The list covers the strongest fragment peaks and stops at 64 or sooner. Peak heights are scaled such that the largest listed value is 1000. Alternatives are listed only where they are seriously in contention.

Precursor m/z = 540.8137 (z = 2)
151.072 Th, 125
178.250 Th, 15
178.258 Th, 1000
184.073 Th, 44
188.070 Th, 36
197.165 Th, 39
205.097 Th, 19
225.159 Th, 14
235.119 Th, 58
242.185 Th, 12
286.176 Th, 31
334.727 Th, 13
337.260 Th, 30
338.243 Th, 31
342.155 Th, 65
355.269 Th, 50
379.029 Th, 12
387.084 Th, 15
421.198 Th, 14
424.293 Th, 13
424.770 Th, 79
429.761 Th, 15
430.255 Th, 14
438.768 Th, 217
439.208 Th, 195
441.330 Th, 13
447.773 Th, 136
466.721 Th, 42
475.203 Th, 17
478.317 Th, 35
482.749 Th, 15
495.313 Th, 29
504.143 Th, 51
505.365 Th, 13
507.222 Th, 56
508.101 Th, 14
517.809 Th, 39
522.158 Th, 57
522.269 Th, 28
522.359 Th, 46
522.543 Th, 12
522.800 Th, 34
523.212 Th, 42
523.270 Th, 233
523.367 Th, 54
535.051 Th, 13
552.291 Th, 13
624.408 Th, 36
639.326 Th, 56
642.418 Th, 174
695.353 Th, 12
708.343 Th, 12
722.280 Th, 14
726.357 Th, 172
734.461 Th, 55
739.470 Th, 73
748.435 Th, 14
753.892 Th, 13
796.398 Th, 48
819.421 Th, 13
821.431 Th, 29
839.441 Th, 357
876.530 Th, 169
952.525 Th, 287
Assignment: KLLSSLPHW
Conf.: secure
Also possible: none
Modified residues: none
Elemental formula: C52H81N13O12
Monoisotopic mass: 1079.6128 Da
Precursor mass error: +0.1 ppm
Matched intensity: 45%
Cleavages seen: 8 of 8
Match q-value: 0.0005
From protein: Putative HERC2-like protein 3 (HERC2P3, Q9BVR0)
Observed mass: 1079.613 Da
Identified fragments: y7 at 839.441 | y8 at 952.525 | b8++ at 438.768 | y3 at 439.208 | b6 at 642.418 | y6 at 726.357 | b8 at 876.530 | b7 at 739.470 | y2 at 342.155 | internal-PH at 235.119 | y5 at 639.326 | b3 at 355.269 | b6-H2O at 624.408 | b3-NH3 at 338.243 | b3-H2O at 337.260 | y7-H2O at 821.431 | y1 at 205.097 | b8-H2O++ at 429.761 | b2-NH3 at 225.159 | y3-H2O at 421.198 | b8-NH3++ at 430.255 | b4-H2O at 424.293 | y4 at 552.291 | y6-H2O at 708.343 | b2 at 242.185

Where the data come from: The origin of the sample is Homo sapiens. Sample conditions: material: brain tumor tissue; clinical group: medulloblastoma; extract: HLA class I immunoprecipitation (W6/32). The experiment did not involve protease digestion of the sample. Recorded with CID fragmentation (instrument: Orbitrap Fusion Lumos).